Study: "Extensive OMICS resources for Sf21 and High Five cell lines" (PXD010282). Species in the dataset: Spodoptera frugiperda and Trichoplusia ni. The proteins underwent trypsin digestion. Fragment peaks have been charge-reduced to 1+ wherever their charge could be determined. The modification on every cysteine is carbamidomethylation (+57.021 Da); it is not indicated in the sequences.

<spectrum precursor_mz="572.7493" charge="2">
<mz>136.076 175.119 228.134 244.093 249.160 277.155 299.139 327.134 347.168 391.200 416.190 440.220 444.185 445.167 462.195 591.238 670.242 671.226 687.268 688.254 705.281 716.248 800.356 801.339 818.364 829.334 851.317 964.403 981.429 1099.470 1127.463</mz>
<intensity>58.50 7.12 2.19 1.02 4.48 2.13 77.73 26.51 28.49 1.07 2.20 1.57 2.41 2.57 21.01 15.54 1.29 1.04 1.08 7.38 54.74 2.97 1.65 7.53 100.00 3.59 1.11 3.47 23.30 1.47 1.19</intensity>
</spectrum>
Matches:
1. YYLENDGDR (0.75)
Assigned peaks:
- 136.076: imm. Y
- 175.119: y1
- 244.093: EN internal
- 249.160: YL-CO internal
- 277.155: YL internal
- 299.139: a2
- 327.134: b2
- 347.168: y3
- 440.220: b3
- 444.185: y4-H2O
- 445.167: y4-NH3
- 462.195: y4
- 687.268: y6-H2O
- 688.254: y6-NH3
- 705.281: y6
- 800.356: y7-H2O
- 801.339: y7-NH3
- 818.364: y7
- 964.403: y8-NH3
- 981.429: y8